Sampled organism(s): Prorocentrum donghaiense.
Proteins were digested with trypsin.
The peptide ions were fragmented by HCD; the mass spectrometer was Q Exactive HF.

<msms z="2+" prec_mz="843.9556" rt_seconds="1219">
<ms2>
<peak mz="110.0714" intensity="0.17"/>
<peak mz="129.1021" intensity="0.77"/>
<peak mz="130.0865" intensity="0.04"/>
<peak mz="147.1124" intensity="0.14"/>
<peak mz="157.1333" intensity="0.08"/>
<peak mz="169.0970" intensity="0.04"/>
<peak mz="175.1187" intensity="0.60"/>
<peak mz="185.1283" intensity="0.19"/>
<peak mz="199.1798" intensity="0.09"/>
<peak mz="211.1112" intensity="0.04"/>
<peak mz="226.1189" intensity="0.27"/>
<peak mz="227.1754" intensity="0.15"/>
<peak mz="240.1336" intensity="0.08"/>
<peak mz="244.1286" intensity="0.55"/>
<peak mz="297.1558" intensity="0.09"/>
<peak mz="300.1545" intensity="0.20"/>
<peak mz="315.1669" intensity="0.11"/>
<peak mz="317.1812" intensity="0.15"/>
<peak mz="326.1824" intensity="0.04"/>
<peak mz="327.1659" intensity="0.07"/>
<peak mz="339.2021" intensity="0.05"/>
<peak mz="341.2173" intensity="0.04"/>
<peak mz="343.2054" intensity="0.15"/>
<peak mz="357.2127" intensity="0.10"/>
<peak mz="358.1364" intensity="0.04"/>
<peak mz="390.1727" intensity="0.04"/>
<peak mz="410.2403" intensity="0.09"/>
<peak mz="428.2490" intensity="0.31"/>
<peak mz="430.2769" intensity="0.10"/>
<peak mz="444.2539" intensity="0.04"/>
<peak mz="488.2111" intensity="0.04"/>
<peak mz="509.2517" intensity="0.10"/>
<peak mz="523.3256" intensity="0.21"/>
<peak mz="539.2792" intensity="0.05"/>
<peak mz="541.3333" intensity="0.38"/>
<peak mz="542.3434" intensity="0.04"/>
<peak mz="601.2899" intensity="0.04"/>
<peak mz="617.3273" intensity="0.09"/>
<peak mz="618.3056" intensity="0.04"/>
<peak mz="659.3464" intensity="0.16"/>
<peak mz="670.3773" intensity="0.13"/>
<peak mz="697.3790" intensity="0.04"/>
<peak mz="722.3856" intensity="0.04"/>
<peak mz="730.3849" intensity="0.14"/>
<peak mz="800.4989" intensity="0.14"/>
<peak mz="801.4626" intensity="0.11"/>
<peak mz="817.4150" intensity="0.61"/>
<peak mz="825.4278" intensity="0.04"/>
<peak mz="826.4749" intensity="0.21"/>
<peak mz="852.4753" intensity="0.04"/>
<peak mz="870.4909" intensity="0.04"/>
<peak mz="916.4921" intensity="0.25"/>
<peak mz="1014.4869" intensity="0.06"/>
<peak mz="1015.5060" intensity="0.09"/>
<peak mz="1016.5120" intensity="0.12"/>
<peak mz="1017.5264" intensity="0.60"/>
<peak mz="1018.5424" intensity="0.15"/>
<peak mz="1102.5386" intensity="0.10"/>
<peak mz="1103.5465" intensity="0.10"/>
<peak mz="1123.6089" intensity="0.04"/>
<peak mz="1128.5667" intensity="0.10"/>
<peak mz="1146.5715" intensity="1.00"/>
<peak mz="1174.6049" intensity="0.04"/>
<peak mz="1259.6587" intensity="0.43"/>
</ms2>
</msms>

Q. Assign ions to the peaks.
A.
mz,ion
175.1187,y1 +R
343.2054,y3 +PA
444.2539,y4 +T
659.3464,y6 +SQ
730.3849,y7 +A
817.4150,y8 +S
1017.5264,y10 +TV
1146.5715,y11 +E
1259.6587,y12 +I
185.1283,b2 +IA
300.1545,b3 +D
428.2490,b4 +K
541.3333,b5 +I
670.3773,b6 +E
870.4909,b8 +TV
326.1824,y3-NH3
1128.5667,y11-H2O
410.2403,b4-H2O
523.3256,b5-H2O
852.4753,b8-H2O
157.1333,a2
169.0970,internal-PA
244.1286,internal-DK
315.1669,internal-ADK
327.1659,internal-QTP
357.2127,internal-DKI

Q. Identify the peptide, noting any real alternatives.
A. {"IADKIETVSASQTPAR": "99%"}

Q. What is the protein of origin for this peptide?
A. CRAL-TRIO domain-containing protein (PCOR1329_LOCUS44381, A0ABN9U2Q1, Prorocentrum cordatum), residues 653 to 668.